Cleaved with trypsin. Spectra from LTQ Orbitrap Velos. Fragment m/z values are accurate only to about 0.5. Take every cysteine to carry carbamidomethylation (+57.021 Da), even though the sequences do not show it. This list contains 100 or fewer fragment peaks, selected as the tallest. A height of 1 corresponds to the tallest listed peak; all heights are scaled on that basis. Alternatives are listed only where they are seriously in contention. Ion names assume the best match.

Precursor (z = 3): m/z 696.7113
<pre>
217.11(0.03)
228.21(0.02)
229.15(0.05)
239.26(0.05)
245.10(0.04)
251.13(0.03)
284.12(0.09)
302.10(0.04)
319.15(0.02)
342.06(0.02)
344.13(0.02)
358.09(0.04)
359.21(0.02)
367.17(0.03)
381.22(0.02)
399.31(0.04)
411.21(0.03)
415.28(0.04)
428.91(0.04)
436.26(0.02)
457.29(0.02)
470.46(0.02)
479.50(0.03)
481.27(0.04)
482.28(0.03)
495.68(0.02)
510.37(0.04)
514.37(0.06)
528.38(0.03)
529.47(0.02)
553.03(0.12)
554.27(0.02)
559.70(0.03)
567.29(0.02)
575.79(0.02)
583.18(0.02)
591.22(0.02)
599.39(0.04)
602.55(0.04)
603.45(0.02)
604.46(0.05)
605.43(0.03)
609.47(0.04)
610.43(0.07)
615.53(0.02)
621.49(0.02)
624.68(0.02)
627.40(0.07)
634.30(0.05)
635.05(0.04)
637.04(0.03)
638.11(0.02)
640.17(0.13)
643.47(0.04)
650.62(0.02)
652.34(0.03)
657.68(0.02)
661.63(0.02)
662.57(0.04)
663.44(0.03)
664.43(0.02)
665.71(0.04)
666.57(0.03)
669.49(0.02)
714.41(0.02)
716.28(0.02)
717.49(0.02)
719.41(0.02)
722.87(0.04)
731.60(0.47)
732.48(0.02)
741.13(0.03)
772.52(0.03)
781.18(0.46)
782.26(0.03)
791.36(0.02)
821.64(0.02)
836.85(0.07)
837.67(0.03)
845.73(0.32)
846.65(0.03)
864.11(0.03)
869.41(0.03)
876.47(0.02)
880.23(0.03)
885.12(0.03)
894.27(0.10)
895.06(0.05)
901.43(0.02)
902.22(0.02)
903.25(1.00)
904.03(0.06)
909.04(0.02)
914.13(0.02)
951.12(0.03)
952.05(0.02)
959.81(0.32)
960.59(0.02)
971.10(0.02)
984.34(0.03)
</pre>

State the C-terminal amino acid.
The residue is arginine (R).

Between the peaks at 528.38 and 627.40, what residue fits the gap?
Difference 99.02, in line with valine (V) (residue mass 99.07).

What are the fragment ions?
- y5, 643.47
- y9^2, 553.03
- y12^2 +NQD, 731.60
- y13^2 +V, 781.18
- y14^2 +E, 845.73
- y15^2 +D, 903.25
- y16^2 +I, 959.81
- y16^3, 640.17
- b3 +GLI, 284.12
- b5 +DE, 528.38
- b6 +V, 627.40
- b8 +NQ, 869.41
- y15-H2O^2, 894.27

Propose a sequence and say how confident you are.
GLIDEVNQDFTGRINKLR (very strong)

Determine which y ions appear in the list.
y5, y9, y12, y13, y14, y15 and y16.

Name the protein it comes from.
Fibrinogen alpha chain (JEQ12_007053, A0A835ZZ97), residues 101 to 118; the same sequence is also encoded elsewhere (other genes: 1).

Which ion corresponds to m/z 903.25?
m/z 903.25 is identified as y15^2, representing the last 15 residues (DEVNQDFTGRINKLR), charge 2+.

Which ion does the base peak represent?
That peak, m/z 903.25, is y15^2: the last 15 residues (DEVNQDFTGRINKLR), charge 2+.